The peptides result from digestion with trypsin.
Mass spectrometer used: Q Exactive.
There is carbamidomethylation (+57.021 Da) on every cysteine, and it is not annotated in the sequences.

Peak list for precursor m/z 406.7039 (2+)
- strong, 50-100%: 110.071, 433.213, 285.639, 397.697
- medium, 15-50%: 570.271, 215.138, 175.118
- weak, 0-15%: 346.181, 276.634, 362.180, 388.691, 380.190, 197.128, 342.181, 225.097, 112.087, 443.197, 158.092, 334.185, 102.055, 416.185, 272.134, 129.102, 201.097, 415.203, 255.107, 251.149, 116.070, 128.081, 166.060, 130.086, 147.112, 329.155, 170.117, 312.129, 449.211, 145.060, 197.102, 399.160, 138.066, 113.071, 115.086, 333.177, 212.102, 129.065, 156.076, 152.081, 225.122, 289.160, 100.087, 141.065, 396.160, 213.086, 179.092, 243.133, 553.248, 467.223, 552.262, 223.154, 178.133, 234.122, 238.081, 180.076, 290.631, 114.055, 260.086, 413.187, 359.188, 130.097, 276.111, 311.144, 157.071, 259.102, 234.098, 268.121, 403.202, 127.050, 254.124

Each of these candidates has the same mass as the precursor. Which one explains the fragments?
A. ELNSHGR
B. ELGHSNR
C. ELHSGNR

C, that is, ELHSGNR. The b and y ions that match come to 5 for A, 6 for B and 10 for C.

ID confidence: 99%
Fragment assignments: imm(H) at 110.07, y(4) at 433.21, y(5)++ at 285.64, precursor-H2O++ at 397.70, y(5) at 570.27, a(2) at 215.14, y(1) at 175.12, y(3) at 346.18, y(5)-H2O++ at 276.63, b(3)-H2O at 362.18, b(3) at 380.19, y(6)++ at 342.18, internal-HS at 225.10, imm(R-NH3) at 112.09, y(1)-NH3 at 158.09, a(1) at 102.06, y(4)-NH3 at 416.19, y(2)-NH3 at 272.13, y(4)-H2O at 415.20, internal-LH at 251.15, y(3)-NH3 at 329.16, b(4)-H2O at 449.21, internal-SG at 145.06, internal-HS-CO at 197.10, y(6)-H2O++ at 333.18, b(2)-H2O at 225.12, y(2) at 289.16, internal-HSGN at 396.16, b(2) at 243.13, y(5)-NH3 at 553.25, b(4) at 467.22, y(5)-H2O at 552.26, internal-LH-CO at 223.15, internal-SGN at 259.10, internal-SG-H2O at 127.05